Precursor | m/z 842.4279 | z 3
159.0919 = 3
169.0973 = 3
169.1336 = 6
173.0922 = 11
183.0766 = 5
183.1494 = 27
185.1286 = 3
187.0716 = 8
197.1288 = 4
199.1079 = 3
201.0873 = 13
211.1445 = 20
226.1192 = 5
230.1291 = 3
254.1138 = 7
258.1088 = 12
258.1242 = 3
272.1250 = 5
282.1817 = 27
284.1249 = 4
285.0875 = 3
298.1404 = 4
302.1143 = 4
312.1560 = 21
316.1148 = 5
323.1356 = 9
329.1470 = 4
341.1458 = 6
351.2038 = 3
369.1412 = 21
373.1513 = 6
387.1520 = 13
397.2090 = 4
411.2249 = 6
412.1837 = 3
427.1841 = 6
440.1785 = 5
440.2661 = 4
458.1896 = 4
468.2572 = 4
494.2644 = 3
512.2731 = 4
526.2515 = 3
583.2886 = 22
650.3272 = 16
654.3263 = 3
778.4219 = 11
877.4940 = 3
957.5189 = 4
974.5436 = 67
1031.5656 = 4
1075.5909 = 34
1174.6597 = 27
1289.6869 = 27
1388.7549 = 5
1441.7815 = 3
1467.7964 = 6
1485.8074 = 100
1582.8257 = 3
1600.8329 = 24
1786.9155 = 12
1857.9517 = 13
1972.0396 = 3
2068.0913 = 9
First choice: EAADAPIAWDPVDVTPVKGRDGVF
P(correct): 0.99
Chemical formula: C114H173N29O36; Mass error: +0.8 ppm; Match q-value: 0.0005; From protein: Probable isocitrate dehydrogenase [NAD] subunit alpha, mitochondrial (idha-1, Q93714); Position in protein: 48-71; Neutral mass: 2524.262 Da
Annotation: [(159.0919, "Imm-W"), (169.0973, "internal-AP"), (169.1336, "internal-PV-28"), (173.0922, "a2"), (183.0766, "b2-18"), (183.1494, "internal-PI-28"), (185.1286, "internal-IA"), (187.0716, "internal-AD"), (197.1288, "internal-PV"), (199.1079, "internal-TP"), (201.0873, "b2"), (211.1445, "internal-PI"), (230.1291, "internal-AW-28"), (254.1138, "b3-18"), (258.1088, "internal-AAD"), (258.1242, "internal-AW"), (272.1250, "b3"), (282.1817, "internal-API"), (284.1249, "internal-DAP"), (302.1143, "internal-WD"), (312.1560, "internal-DPV"), (329.1470, "internal-AADA"), (369.1412, "b4-18"), (373.1513, "internal-AWD"), (387.1520, "b4"), (397.2090, "internal-DAPI"), (411.2249, "internal-PVDV"), (427.1841, "internal-DPVD"), (440.1785, "b5-18"), (458.1896, "b5"), (512.2731, "internal-PVDVT"), (583.2886, "internal-PIAWD"), (650.3272, "y6"), (778.4219, "y7"), (877.4940, "y8"), (957.5189, "y9-17"), (974.5436, "y9"), (1075.5909, "y10"), (1174.6597, "y11"), (1289.6869, "y12"), (1388.7549, "y13"), (1467.7964, "y14-18"), (1485.8074, "y14"), (1582.8257, "y15-18"), (1600.8329, "y15"), (1786.9155, "y16"), (1857.9517, "y17"), (2068.0913, "y19")]

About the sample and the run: Sample: Caenorhabditis elegans. Sample details: strain: syp-4::ha(ie29); gfp::cosa-1(meIs8); genotype: HA-tagged SYP-4, GFP-tagged COSA-1; material: meiotic nuclei from germline; time: young adult (48 hours after L1); medium: peptone-enriched nematode growth medium with E. coli OP50; treatment: bait: anti-HA antibody (SYP-4::HA); extract: anti-HA immunoprecipitation, in-gel digestion. Digested with chymotrypsin.